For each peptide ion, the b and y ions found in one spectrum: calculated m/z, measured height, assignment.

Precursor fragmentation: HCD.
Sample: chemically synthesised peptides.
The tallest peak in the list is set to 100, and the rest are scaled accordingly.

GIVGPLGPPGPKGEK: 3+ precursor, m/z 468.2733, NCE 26
147.113 3 y1
171.113 26 b2
270.181 8 b3
327.203 6 b4
333.177 2 y3
405.229 8 y8++
424.255 5 b5
433.740 19 y9++
490.282 8 y10++
538.809 58 y11++
558.325 5 y5
567.319 100 y12++
615.346 1 y6
616.854 53 y13++
712.399 6 y7
809.452 15 y8
866.473 16 y9
979.557 3 y10

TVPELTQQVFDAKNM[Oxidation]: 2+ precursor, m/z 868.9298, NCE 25
166.053 2 y1
201.123 4 b2
280.096 6 y2
408.191 5 y3
479.228 5 y4
594.255 5 y5
741.324 9 y6
768.872 100 y13++
840.392 4 y7
897.468 1 b8
968.451 3 y8
996.536 1 b9
1096.509 2 y9
1197.557 4 y10
1310.641 2 y11
1536.736 4 y13

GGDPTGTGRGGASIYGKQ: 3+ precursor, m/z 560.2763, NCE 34
115.050 39 b2
147.076 100 y1
230.077 43 b3
248.132 3 y4++
275.171 33 y2
327.130 7 b4
332.193 44 y3
428.178 7 b5
495.256 37 y4
547.291 9 y11++
597.815 13 y12++
608.340 7 y5
626.326 83 y13++
676.849 91 y14++
695.372 8 y6
725.376 49 y15++
782.889 4 y16++
880.452 4 y9

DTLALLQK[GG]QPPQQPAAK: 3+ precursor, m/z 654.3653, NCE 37
147.113 7 y1
217.082 22 b2
218.150 10 y2
289.187 4 y3
330.166 21 b3
370.208 8 y7++
386.240 45 y4
401.203 22 b4
418.735 15 y8++
514.287 12 b5
627.371 3 b6
642.357 6 y6
739.410 28 y7
836.462 100 y8
964.521 2 y9
1206.659 2 y10

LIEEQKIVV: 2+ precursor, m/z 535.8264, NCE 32
118.086 43 y1
217.155 50 y2
227.175 100 b2
330.239 3 y3
356.218 18 b3
371.211 7 b6++
458.334 32 y4
477.287 1 b8++
485.261 12 b4
586.392 11 y5
613.319 29 b5
715.435 18 y6
741.414 75 b6
844.477 64 y7
854.498 87 b7
953.567 20 b8
957.562 9 y8

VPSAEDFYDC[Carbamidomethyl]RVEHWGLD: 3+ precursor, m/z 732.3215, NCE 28
134.045 10 y1
197.128 23 b2
247.129 8 y2
284.160 5 b3
484.240 5 b5
490.230 15 y4
586.269 45 y9++
627.289 10 y5
643.783 3 y10++
725.314 5 y11++
756.331 5 y6
798.849 20 y12++
853.367 18 b14++
856.362 20 y13++
920.883 20 y14++
956.402 33 y15++
999.918 100 y16++
1024.426 8 b9
1048.444 38 y17++

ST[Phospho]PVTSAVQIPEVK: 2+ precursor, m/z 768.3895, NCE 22
147.113 11 y1
246.181 5 y2
269.053 10 b2
465.174 26 b4
472.277 100 y4
566.222 10 b5
585.361 14 y5
634.366 96 y12++
713.419 24 y6
724.291 4 b7
812.488 20 y7
823.360 6 b8
883.525 12 y8
951.418 7 b9
970.557 34 y9
1064.502 29 b10
1071.604 45 y10
1170.673 3 y11
1267.726 6 y12
1389.666 3 b13

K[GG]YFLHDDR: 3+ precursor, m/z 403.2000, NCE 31
136.074 23 imm Y
175.119 37 y1
271.620 79 y4++
290.146 82 y2
328.162 37 y5++
401.696 56 y6++
405.173 72 y3
483.227 76 y7++
542.232 100 y4
553.277 5 b3
655.316 59 y5
802.384 46 y6
965.448 21 y7

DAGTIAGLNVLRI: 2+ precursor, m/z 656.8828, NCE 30
187.071 12 b2
244.093 9 b3
288.203 13 y2
345.140 28 b4
401.287 5 y3
458.225 6 b5
500.355 4 y4
614.398 13 y5
727.482 10 y6
784.504 69 y7
855.541 100 y8
912.479 4 b10
968.625 28 y9
1126.694 5 y11

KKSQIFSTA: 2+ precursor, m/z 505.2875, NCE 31
191.103 100 y2
257.197 14 b2
278.135 23 y3
366.724 5 b6++
410.240 10 b7++
425.203 9 y4
460.764 11 b8++
472.288 11 b4
538.287 3 y5
585.372 43 b5
732.440 63 b6
819.472 43 b7
881.473 8 y8
920.520 8 b8

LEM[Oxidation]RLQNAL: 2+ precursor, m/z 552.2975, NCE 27
132.102 19 y1
203.139 28 y2
243.134 37 b2
317.182 14 y3
394.210 16 b6++
431.234 5 y7++
445.241 5 y4
451.232 94 b7++
486.750 100 b8++
495.755 10 y8++
546.270 14 b4
659.354 31 b5
714.426 10 y6
787.413 67 b6
861.461 56 y7
901.456 43 b7
972.493 33 b8
990.504 20 y8

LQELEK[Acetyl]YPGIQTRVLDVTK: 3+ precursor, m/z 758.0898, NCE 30
147.113 10 y1
242.150 77 b2
248.160 21 y2
347.229 25 y3
371.193 55 b3
462.256 8 y4
484.277 8 b4
530.311 3 y9++
575.340 2 y5
613.319 4 b5
615.364 4 y11++
663.891 100 y12++
721.880 1 b12++
745.422 67 y13++
783.425 3 b6
799.930 2 b13++
830.475 46 y14++
894.996 54 y15++
931.557 3 y8
946.488 3 b7
951.538 47 y16++
1016.060 74 y17++
1059.616 6 y9
1080.089 3 y18++
1229.721 3 y11
1326.774 38 y12
1442.753 3 b12
1489.837 6 y13

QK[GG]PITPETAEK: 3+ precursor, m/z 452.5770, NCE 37
147.113 32 y1
276.155 27 y2
337.671 56 y6++
347.193 33 y3
371.204 22 b2
448.240 74 y4
468.257 6 b3
577.283 47 y5
581.341 11 b4
674.336 100 y6
682.388 4 b5
775.383 7 y7

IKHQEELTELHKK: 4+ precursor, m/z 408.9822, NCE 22
147.113 9 y1
190.126 5 b3++
206.637 9 y3++
242.186 7 b2
254.156 2 b4++
263.179 56 y4++
275.208 7 y2
318.677 9 b5++
378.224 12 y6++
379.245 9 b3
383.198 12 b6++
412.267 19 y3
418.894 12 y10+++
434.766 19 y7++
439.740 9 b7++
453.574 5 b11+++
464.581 42 y11+++
496.272 21 b12+++
499.287 12 y8++
507.279 100 y12+++
525.351 7 y4
554.785 33 b9++
563.809 7 y9++
611.327 2 b10++
654.393 2 y5
696.367 12 y11++
755.441 2 y6